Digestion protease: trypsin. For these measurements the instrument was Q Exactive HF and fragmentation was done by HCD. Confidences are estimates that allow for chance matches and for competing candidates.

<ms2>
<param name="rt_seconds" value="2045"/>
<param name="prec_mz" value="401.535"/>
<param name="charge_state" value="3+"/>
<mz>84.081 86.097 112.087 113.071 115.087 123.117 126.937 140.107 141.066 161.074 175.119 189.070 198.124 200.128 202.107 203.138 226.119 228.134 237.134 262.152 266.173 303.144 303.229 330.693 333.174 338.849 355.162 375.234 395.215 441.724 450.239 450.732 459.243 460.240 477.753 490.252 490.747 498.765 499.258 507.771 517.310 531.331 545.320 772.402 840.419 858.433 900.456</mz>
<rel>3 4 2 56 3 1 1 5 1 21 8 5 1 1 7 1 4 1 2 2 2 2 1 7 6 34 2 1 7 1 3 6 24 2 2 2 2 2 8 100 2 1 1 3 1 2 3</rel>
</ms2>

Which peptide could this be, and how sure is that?
GMPQEERLSR (firm, 99%)

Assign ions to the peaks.
86.097 = imm. L/I, 112.087 = imm. R-17, 161.074 = a2, 175.119 = y1, 189.070 = b2, 198.124 = int(PQ-28), 226.119 = int(PQ), 262.152 = y2, 266.173 = y4^2, 330.693 = y5^2, 338.849 = y8^3, 355.162 = int(PQE), 375.234 = y3, 395.215 = y6^2, 450.239 = y7-18^2, 450.732 = y7-17^2, 459.243 = y7^2, 498.765 = y8-18^2, 499.258 = y8-17^2, 507.771 = y8^2, 531.331 = y4, 772.402 = y6-17, 900.456 = y7-17